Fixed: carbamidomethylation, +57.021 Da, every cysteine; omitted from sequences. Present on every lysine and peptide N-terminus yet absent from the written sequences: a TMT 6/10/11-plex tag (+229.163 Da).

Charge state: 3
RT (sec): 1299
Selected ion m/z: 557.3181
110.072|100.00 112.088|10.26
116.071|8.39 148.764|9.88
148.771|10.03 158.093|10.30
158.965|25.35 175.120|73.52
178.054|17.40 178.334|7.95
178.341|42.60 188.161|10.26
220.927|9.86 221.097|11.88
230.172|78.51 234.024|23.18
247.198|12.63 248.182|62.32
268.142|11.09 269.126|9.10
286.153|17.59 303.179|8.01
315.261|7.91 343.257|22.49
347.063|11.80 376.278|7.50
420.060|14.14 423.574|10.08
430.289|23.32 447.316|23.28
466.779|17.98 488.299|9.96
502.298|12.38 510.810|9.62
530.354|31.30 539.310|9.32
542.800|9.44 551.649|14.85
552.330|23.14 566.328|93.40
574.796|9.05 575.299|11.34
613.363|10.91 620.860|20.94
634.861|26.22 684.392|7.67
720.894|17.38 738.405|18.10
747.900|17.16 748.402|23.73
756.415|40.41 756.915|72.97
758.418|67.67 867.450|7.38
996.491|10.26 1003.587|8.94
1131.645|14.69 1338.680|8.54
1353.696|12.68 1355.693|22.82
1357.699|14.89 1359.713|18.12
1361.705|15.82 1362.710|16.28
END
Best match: SKEEAQHVQR
Confidence in the match: 0.99
Runners-up: none close
Formula: C65[13C]8H122N20[15N]2O22; Calculated mass: 1668.9313 Da; Backbone bonds with an ion: 8 of 9; Organism: Homo sapiens; Neutral mass: 1668.932 Da
Identified fragments:
175.120: y1
303.179: y2
539.310: y4
738.405: y6
867.450: y7
996.491: y8
466.779: b4++
1003.587: b5
502.298: b5++
1131.645: b6
566.328: b6++
634.861: b7++
684.392: b8++
158.093: y1-NH3
286.153: y2-NH3
551.649: precursor-NH3+++
110.072: immonium H
112.088: immonium R-NH3
230.172: cleaved tag

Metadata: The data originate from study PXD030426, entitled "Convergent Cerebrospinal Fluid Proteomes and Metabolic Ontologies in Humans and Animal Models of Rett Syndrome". The study covers Homo sapiens and Rattus norvegicus. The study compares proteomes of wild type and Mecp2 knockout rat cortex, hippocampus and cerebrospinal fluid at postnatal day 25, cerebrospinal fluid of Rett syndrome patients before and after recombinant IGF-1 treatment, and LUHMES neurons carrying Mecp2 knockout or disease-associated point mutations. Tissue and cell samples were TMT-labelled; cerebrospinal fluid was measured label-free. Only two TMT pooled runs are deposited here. Digestion: trypsin. Note that the data were acquired on Orbitrap Fusion Lumos with HCD fragmentation.